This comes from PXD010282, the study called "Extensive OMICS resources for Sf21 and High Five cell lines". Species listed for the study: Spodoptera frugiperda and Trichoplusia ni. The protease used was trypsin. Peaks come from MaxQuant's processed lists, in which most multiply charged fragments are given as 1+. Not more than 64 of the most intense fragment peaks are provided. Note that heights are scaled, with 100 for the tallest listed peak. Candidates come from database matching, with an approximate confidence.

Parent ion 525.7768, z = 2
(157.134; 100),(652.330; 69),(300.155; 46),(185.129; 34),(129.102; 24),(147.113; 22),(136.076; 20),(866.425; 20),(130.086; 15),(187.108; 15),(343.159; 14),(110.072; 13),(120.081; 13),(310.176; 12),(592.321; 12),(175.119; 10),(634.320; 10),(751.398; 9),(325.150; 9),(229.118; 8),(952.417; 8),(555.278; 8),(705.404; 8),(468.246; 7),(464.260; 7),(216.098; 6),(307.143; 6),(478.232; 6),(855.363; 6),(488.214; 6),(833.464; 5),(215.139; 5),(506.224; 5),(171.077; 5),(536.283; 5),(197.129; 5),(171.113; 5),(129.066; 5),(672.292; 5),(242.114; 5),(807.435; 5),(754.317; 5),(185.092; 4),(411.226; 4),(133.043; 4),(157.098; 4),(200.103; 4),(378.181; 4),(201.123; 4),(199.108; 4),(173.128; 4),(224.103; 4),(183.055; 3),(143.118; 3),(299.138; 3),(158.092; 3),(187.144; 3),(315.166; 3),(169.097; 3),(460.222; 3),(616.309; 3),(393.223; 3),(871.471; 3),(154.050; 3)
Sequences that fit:
* AIDVPSGTYK [near certain]
Elemental formula: C47H75N11O16
Calculated monoisotopic mass: 1049.5393 Da
Error: -0.3 ppm
Matched intensity: 67%
Backbone bonds with an ion: 8 of 9
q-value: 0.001
Precursor neutral mass: 1049.539 Da
Peak labels:
(157.134; 100) [a2],(652.330; 69) [y6],(300.155; 46) [b3],(185.129; 34) [b2],(129.102; 24) [y1-18],(147.113; 22) [y1],(136.076; 20) [imm. Y],(866.425; 20) [y8],(130.086; 15) [y1-17],(187.108; 15) [?],(343.159; 14) [PSGT internal],(110.072; 13) [?],(120.081; 13) [?],(310.176; 12) [y2],(592.321; 12) [?],(175.119; 10) [?],(634.320; 10) [y6-18],(751.398; 9) [y7],(325.150; 9) [?],(229.118; 8) [ID internal],(952.417; 8) [?],(555.278; 8) [y5],(705.404; 8) [?],(468.246; 7) [y4],(464.260; 7) [?],(216.098; 6) [?],(307.143; 6) [?],(478.232; 6) [?],(855.363; 6) [?],(488.214; 6) [?],(833.464; 5) [?],(215.139; 5) [?],(506.224; 5) [PSGTY internal],(171.077; 5) [?],(536.283; 5) [?],(197.129; 5) [VP internal],(171.113; 5) [?],(129.066; 5) [?],(672.292; 5) [?],(242.114; 5) [PSG internal],(807.435; 5) [?],(754.317; 5) [?],(185.092; 4) [PS internal],(411.226; 4) [y3],(133.043; 4) [?],(157.098; 4) [PS-28 internal],(200.103; 4) [?],(378.181; 4) [?],(201.123; 4) [ID-28 internal],(199.108; 4) [?],(173.128; 4) [?],(224.103; 4) [PSG-18 internal],(183.055; 3) [?],(143.118; 3) [?],(299.138; 3) [?],(158.092; 3) [?],(187.144; 3) [?],(315.166; 3) [?],(169.097; 3) [?],(460.222; 3) [?],(616.309; 3) [?],(393.223; 3) [?],(871.471; 3) [?],(154.050; 3) [?]